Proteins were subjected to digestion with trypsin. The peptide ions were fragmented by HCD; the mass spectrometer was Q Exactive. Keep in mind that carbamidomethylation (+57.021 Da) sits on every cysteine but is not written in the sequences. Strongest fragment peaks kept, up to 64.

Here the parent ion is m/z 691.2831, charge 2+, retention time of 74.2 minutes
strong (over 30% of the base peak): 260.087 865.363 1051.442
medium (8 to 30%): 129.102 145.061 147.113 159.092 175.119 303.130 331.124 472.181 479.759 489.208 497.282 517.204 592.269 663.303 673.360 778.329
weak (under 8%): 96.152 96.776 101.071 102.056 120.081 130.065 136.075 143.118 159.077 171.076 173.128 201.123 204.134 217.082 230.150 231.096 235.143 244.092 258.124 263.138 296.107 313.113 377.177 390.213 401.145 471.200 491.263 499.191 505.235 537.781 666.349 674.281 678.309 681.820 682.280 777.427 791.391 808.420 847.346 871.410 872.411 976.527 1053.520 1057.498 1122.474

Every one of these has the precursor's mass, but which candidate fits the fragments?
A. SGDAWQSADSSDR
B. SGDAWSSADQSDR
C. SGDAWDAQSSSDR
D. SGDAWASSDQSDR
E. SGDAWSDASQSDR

SGDAWSDASQSDR, candidate E. Ion matches (b and y): 9 for A, 11 for B, 9 for C, 10 for D and 13 for E.

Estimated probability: 99%
Peaks accounted for: immonium Q (101.071), b2 (145.061), AS internal (159.077), immonium W (159.092), y1 (175.119), GDA internal (244.092), AW internal (258.124), b3 (260.087), a4 (303.130), b4-18 (313.113), b4 (331.124), y3 (377.177), a5 (489.208), b5-18 (499.191), y4 (505.235), b5 (517.204), y5 (592.269), y6 (663.303), precursor-18^2+ (682.280), y7 (778.329), y8-18 (847.346), y8 (865.363), y9 (1051.442), y10 (1122.474)